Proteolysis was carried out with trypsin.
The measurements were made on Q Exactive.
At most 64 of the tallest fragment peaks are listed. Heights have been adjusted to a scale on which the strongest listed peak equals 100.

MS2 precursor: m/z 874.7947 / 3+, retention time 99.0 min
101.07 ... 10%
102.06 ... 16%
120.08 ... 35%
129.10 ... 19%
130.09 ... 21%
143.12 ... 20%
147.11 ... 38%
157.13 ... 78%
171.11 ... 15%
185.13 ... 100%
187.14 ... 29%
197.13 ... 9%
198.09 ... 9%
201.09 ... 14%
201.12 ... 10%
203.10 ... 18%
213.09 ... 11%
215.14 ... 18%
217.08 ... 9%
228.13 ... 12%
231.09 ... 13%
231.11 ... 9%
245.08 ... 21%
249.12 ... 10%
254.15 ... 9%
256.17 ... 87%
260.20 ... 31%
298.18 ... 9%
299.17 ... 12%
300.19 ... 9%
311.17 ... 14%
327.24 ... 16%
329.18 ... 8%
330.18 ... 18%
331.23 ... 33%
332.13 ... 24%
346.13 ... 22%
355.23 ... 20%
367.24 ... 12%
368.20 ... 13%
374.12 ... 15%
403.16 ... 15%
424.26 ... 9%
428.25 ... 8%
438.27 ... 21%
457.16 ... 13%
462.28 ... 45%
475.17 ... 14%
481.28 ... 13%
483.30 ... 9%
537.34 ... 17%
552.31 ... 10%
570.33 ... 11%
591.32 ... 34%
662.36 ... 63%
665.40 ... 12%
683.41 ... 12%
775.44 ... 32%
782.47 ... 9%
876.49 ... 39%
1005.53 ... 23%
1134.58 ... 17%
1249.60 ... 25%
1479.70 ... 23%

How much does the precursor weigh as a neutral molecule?
The value is 2621.362 Da, the product of (m/z − 1.00728) and 3.

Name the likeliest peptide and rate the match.
ALAVQSIVFTITEDEETLAEMALK (0.99)

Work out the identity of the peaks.
185.13 [b2], 256.17 [b3], 157.13 [a2], 662.36 [y6], 462.28 [y4], 876.49 [y8], 147.11 [y1], 120.08 [immonium F], 591.32 [y5], 331.23 [y3], 775.44 [y7], 260.20 [y2], 187.14 [internal TI-CO], 1249.60 [y11], 332.13 [internal AEM], 1479.70 [y13], 1005.53 [y9], 346.13 [internal TED], 245.08 [internal ED], 130.09 [y1-NH3], 143.12 [internal AV-CO], 355.23 [b4], 129.10 [y1-H2O], 215.14 [internal TI], 1134.58 [y10], 327.24 [a4], 102.06 [immonium E], 403.16 [internal AEMA], 374.12 [internal EDE], 171.11 [internal AV], 475.17 [internal TEDE], 201.09 [internal AE], 311.17 [internal QSI-H2O], 299.17 [internal AVQ], 228.13 [internal VQ], 683.41 [b7], 665.40 [b7-H2O], 570.33 [b6], 249.12 [internal FT], 101.07 [immonium Q], 201.12 [internal SI], 552.31 [b6-H2O], 782.47 [b8], 197.13 [internal TI-H2O], 300.19 [internal SIV], 483.30 [b5], 217.08 [internal ED-CO], 231.11 [internal FT-H2O], 329.18 [internal QSI], 428.25 [internal VQSI]

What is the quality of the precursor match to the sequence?
Theoretical m/z 874.7909; mass error +4.3 ppm.

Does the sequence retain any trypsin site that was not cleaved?
No missed cleavages.

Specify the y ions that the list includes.
y1, y2, y3, y4, y5, y6, y7, y8, y9, y10, y11 and y13.

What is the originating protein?
Uncharacterized protein (FUT82_04685, A0A0B7GVT3, Treponema phagedenis), residues 41 to 64.